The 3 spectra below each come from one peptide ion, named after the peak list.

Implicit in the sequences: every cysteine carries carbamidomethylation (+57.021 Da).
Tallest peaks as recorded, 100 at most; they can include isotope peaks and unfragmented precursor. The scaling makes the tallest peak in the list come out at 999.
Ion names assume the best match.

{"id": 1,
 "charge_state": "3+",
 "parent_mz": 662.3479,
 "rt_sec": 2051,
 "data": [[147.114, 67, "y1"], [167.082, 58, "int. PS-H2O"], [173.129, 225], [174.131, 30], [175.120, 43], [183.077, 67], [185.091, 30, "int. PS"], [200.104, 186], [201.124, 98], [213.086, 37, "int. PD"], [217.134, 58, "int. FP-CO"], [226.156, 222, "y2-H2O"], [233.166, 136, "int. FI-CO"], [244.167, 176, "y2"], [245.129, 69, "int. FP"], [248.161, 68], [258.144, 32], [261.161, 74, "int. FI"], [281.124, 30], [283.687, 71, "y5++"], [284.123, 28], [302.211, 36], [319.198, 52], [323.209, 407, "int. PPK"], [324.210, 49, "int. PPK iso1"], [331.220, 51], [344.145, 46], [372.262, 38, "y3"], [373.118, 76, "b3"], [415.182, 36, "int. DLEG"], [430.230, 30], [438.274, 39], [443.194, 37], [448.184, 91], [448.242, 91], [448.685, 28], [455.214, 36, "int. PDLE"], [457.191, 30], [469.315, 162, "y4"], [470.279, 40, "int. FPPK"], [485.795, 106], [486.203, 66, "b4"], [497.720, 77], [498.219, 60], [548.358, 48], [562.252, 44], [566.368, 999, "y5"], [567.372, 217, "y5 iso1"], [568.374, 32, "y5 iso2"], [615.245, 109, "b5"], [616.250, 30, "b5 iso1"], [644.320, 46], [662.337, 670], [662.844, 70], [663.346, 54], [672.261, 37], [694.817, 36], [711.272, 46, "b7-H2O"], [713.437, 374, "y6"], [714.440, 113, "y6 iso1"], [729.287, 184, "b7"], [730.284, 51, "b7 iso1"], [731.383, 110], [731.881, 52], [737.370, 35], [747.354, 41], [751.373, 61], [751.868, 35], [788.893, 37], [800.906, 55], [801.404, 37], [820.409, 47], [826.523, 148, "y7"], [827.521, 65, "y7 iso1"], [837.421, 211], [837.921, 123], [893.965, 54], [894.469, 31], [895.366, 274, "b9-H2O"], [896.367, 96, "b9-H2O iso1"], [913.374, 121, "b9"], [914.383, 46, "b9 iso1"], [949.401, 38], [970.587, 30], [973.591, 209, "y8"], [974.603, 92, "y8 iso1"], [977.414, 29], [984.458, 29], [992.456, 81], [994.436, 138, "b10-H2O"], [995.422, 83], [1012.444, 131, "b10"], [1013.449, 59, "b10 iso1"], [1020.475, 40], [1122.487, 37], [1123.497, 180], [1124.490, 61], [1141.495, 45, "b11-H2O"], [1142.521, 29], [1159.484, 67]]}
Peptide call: CPDLEGGPSVFIFPPKPK
P(correct): 98%
Also possible: none
Formula: C93H141N21O25S
Stretches of unproven order: C1-D3, P8-S9

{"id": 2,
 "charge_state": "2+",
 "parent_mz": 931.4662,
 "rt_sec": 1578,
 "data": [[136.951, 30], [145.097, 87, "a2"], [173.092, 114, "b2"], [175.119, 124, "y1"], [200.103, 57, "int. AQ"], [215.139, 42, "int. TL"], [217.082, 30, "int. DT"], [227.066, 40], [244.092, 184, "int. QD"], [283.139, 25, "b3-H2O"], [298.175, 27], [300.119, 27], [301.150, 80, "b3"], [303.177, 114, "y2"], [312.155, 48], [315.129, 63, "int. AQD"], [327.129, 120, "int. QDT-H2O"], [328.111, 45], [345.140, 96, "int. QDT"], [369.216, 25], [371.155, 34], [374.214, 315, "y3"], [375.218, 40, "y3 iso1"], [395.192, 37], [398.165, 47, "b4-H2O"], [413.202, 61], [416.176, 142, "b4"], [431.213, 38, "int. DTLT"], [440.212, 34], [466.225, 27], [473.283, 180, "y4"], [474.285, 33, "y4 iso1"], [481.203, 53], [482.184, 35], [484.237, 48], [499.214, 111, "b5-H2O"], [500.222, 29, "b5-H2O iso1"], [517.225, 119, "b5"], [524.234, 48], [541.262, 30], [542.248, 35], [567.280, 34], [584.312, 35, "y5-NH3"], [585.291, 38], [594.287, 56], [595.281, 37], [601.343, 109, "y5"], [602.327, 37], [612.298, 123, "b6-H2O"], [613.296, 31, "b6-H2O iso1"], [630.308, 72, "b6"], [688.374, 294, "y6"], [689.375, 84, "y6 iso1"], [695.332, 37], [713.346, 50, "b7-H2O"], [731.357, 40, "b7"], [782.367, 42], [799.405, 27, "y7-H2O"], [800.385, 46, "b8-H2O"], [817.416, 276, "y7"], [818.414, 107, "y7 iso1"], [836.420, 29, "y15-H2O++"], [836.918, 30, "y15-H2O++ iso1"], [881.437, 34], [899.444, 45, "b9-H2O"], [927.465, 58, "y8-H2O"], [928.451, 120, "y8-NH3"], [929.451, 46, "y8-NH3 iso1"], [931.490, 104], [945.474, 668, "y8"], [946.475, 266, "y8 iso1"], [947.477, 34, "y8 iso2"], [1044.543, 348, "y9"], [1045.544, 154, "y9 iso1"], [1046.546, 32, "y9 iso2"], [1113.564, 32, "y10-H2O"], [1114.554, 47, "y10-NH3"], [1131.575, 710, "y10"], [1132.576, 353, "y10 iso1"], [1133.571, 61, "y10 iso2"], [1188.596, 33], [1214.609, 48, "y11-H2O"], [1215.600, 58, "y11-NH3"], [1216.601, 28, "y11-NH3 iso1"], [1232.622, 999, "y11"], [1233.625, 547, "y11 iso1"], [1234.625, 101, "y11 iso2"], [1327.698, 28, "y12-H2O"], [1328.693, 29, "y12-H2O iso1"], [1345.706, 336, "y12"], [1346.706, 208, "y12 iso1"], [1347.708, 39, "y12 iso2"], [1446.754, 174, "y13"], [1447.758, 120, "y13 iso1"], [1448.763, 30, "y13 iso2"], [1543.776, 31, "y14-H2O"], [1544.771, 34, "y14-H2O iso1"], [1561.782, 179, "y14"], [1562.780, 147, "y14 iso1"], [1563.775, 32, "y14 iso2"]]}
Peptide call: TAQDTLTSVQESQVAQR
P(correct): 99%
Also possible: none
Formula: C75H128N24O31
Stretches of unproven order: T1-A2

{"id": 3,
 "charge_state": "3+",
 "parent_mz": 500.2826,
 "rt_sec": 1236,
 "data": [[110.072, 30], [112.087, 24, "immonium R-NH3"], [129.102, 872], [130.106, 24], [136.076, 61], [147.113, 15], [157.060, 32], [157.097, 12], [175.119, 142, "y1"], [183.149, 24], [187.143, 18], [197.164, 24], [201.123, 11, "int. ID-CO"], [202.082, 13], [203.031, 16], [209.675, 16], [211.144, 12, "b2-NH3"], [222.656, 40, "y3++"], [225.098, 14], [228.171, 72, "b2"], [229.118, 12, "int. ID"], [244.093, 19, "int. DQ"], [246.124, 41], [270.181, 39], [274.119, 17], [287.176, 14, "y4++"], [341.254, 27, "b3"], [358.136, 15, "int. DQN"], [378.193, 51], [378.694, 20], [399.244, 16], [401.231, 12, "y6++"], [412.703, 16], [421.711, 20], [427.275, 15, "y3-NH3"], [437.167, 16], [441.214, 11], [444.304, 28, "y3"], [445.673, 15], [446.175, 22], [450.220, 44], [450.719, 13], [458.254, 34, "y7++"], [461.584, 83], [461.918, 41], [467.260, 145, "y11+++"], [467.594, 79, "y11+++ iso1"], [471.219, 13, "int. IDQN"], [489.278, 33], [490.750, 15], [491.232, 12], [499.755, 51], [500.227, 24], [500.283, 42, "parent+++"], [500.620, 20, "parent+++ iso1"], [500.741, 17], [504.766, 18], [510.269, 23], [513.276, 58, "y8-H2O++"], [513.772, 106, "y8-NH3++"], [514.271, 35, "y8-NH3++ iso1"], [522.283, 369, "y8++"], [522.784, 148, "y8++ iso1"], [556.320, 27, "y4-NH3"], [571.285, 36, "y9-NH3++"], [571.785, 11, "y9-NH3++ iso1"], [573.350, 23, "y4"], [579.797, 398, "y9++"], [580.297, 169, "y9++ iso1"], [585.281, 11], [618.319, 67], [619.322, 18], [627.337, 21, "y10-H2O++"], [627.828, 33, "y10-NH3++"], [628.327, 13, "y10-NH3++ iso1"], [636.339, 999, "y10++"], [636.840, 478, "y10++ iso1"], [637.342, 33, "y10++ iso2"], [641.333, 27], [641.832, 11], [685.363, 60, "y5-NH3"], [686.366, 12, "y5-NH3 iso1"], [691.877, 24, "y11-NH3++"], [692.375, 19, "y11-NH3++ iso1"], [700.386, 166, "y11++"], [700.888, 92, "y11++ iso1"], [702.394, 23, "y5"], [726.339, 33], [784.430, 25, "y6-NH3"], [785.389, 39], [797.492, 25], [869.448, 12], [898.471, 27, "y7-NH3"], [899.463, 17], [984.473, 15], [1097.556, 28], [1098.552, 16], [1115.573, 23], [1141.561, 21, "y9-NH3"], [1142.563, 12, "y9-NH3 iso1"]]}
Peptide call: VKIDQNVEELRR
P(correct): 99%
Also possible: none
Formula: C63H111N21O21
Stretches of unproven order: L10-R11

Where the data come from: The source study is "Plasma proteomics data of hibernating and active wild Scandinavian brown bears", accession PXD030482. Organism(s): Ursus arctos arctos. EDTA plasma denatured with deoxycholate, reduced, alkylated, 50K MWCO filtration, permeate trypsin digested, StageTip desalted; nanoLC (C18, 60 min gradient) Q Exactive HF, data-dependent top-20 HCD, positive mode. Proteins were digested with trypsin. The fragmentation method was HCD, and the measurements were made on Q Exactive HF.